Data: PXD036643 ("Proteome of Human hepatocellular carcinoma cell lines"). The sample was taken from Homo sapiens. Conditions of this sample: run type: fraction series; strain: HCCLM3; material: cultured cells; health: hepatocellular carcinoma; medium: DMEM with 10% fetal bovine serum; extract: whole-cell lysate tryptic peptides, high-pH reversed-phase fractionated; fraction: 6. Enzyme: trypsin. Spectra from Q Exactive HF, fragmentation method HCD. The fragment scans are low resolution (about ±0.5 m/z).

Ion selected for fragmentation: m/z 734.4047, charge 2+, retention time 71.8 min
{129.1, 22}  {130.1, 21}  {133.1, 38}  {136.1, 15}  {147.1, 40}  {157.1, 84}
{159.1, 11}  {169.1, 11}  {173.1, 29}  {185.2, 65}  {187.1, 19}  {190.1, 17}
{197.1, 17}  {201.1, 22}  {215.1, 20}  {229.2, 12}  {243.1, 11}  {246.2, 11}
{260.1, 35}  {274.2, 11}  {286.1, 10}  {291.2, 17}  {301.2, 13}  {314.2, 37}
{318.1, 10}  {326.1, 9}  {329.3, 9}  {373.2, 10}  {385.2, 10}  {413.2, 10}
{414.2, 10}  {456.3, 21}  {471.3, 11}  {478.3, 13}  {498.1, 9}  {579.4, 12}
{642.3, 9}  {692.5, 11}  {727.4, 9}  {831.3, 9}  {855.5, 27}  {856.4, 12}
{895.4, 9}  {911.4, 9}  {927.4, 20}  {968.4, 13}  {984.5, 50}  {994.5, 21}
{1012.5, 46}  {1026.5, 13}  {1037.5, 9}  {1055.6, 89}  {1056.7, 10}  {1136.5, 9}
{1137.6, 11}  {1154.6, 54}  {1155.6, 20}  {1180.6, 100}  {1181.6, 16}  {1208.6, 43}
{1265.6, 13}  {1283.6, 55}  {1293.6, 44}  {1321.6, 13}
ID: unknown
Observed mass: 1466.795 Da